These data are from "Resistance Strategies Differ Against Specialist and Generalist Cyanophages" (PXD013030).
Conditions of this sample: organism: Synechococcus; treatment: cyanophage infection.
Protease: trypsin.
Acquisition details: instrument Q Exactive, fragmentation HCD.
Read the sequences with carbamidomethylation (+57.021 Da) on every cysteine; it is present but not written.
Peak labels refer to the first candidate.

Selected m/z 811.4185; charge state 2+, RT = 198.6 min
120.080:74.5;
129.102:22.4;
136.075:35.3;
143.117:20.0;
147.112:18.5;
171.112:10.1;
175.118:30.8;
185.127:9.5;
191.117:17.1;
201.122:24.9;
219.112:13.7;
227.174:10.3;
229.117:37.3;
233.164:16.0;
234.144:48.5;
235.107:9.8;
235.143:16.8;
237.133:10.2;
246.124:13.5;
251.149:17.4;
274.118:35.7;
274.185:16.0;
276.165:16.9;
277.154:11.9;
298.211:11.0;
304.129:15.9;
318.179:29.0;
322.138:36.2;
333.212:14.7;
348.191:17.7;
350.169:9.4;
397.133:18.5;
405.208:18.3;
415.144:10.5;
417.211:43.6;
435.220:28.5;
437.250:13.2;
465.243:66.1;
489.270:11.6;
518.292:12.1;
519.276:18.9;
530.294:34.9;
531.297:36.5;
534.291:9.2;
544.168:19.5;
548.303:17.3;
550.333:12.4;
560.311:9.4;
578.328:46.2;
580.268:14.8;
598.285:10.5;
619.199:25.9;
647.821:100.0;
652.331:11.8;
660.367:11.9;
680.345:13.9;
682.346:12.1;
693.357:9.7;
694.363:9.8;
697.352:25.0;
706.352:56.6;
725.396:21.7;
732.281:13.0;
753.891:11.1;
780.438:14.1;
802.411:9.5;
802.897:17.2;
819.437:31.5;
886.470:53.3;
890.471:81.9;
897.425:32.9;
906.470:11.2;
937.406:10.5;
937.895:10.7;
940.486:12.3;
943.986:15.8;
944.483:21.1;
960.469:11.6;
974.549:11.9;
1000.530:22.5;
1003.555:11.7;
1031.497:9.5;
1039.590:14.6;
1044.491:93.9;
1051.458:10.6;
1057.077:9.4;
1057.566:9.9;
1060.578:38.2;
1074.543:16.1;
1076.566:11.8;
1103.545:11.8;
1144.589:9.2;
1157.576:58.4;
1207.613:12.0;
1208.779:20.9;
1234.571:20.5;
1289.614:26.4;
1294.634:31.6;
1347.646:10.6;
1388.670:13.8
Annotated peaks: 647.821 y11++, 1044.491 y9, 120.080 imm(F), 465.243 b4, 1157.576 y10, 234.144 y2, 578.328 b5, 229.117 b2, 136.075 imm(Y), 897.425 y8, 1294.634 y11, 1289.614 b11, 697.352 y12++, 201.122 a2, 129.102 y1-H2O, 725.396 b6, 519.276 y5, 147.112 y1, 348.191 int(LFS), 802.897 precursor-NH3++, 333.212 y3, 1388.670 b12, 437.250 a4, 550.333 a5, 940.486 b8, 682.346 y6, 1103.545 b9, 753.891 y13++, 802.411 precursor-H2O++, 560.311 b5-H2O
Candidates:
#1 DLVHLFSQYGEVSK - 0.99
Chemical formula: C74H112N18O23 | Monoisotopic mass: 1620.8148 Da | Intensity explained: 42% | Cleavages seen: 11 of 13 | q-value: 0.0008 | Termini: one end was not made by the enzyme